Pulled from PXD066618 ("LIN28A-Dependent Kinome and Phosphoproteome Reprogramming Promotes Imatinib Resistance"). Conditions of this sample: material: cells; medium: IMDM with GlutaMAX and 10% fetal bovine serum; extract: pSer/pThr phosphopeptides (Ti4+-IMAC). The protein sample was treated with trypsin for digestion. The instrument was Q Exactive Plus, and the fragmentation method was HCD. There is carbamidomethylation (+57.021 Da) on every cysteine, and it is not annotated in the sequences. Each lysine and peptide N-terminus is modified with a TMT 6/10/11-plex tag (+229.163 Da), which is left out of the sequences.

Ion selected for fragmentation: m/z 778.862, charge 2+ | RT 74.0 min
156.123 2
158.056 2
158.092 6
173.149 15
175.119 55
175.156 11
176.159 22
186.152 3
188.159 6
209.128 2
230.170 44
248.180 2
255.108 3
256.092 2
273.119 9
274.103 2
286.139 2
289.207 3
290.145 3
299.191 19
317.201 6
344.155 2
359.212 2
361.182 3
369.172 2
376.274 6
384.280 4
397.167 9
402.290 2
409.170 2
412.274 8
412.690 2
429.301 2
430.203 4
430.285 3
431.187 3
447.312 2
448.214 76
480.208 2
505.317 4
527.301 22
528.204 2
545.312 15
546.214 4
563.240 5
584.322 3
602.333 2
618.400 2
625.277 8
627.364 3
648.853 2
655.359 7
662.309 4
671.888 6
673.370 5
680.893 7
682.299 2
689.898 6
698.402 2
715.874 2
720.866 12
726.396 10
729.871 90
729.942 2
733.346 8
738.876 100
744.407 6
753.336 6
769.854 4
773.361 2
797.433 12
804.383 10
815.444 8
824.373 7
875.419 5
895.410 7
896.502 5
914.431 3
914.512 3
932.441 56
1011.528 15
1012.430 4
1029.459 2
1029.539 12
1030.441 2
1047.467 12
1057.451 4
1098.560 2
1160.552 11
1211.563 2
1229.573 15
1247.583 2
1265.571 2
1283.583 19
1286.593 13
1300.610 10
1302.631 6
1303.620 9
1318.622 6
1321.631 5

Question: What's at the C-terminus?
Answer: Arginine (R)

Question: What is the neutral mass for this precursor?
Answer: Computed: 1555.709 Da. Method: (m/z − 1.00728) × 2.

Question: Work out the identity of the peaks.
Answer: 158.09 [y1-NH3]; 175.12 [y1]; 230.17 [intact tag]; 256.09 [internal DSA-H2O]; 273.12 [y2-NH3]; 274.10 [internal DSA]; 286.14 [internal LDG]; 290.15 [y2]; 344.16 [y3-NH3]; 361.18 [y3]; 369.17 [a1]; 397.17 [b1]; 412.27 [b2-H3PO4]; 430.20 [y4-H2O]; 431.19 [y4-NH3]; 448.21 [y4]; 527.30 [b3-H3PO4]; 546.21 [y5-NH3]; 563.24 [y5]; 584.32 [b4-H3PO4]; 625.28 [b3]; 655.36 [b5-H3PO4]; 662.31 [y6]; 682.30 [b4]; 726.40 [b6-H3PO4]; 729.87 [p-H3PO4^2+]; 733.35 [y7]; 753.34 [b5]; 769.85 [p-H2O^2+]; 797.43 [b7-H3PO4]; 804.38 [y8]; 824.37 [b6]; 875.42 [y9]; 895.41 [b7]; 896.50 [b8-H3PO4]; 914.43 [y10-H2O]; 932.44 [y10]; 1011.53 [b9-H3PO4]; 1029.46 [y11-H2O]; 1030.44 [y11-NH3]; 1047.47 [y11]; 1098.56 [b10-H3PO4]; 1160.55 [y12]

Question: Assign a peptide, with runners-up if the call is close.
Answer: S(ph)LDGAAAVDSADR [almost certain]

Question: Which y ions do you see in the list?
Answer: y1, y2, y3, y4, y5, y6, y7, y8, y9, y10, y11 and y12.

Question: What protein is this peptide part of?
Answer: Protein 4.1 (EPB41, P11171), residues 542 to 554.

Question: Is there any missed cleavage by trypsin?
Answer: Count: 0.